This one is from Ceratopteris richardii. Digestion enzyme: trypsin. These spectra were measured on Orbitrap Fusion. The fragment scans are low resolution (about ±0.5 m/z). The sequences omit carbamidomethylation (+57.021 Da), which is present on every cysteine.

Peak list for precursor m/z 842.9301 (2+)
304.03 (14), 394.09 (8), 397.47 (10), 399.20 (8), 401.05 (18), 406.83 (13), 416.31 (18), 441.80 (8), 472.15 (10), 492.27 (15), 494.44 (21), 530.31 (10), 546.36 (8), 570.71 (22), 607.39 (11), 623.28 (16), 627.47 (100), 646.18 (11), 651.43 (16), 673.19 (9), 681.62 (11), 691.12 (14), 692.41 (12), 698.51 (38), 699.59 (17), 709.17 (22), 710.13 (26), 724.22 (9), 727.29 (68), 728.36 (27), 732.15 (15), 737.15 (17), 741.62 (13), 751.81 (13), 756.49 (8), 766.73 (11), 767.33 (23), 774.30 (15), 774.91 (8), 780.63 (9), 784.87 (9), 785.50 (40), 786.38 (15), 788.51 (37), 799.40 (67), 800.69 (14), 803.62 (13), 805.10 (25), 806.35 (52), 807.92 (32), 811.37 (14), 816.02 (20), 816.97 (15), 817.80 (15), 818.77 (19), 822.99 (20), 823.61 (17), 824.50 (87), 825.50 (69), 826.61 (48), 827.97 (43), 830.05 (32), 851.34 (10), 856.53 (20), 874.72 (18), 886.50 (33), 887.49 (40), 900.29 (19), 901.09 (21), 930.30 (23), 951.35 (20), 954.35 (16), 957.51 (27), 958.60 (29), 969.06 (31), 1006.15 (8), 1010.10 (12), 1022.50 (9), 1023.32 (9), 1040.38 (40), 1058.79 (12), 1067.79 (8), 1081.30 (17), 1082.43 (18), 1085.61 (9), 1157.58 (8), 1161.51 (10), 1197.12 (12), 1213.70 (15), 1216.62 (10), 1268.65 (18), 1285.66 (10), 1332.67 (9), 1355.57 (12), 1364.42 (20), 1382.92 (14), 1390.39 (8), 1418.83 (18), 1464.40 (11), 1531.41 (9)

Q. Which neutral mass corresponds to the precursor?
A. 1683.846 Da. Working: subtract the proton mass 1.00728 from the m/z, then multiply by 2.

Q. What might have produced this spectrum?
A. AEEAAQQATSAPLIER
P(correct): 0.99

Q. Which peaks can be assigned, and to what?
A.
| m/z | ion |
|---|---|
| 627.47 | y5 |
| 799.40 | b8 |
| 785.50 | y7 |
| 698.51 | y6 |
| 886.50 | y8 |
| 957.51 | y9 |
| 728.36 | b7 |
| 1268.65 | b13 |
| 699.59 | y6 13C |
| 786.38 | y7 13C |
| 1213.70 | y11 |
| 607.39 | y11^2 |
| 530.31 | y4 |
| 472.15 | b5 |
| 1085.61 | y10 |
| 399.20 | y3-H2O |
| 1067.79 | y10-H2O |

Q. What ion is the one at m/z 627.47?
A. At m/z 627.47: y5, corresponding to the last 5 residues (PLIER), charge 1+.

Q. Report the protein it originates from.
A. Uncharacterized protein (KP509_17G059300, A0A8T2SZT7), residues 299 to 314.

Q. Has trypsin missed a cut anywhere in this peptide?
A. Zero.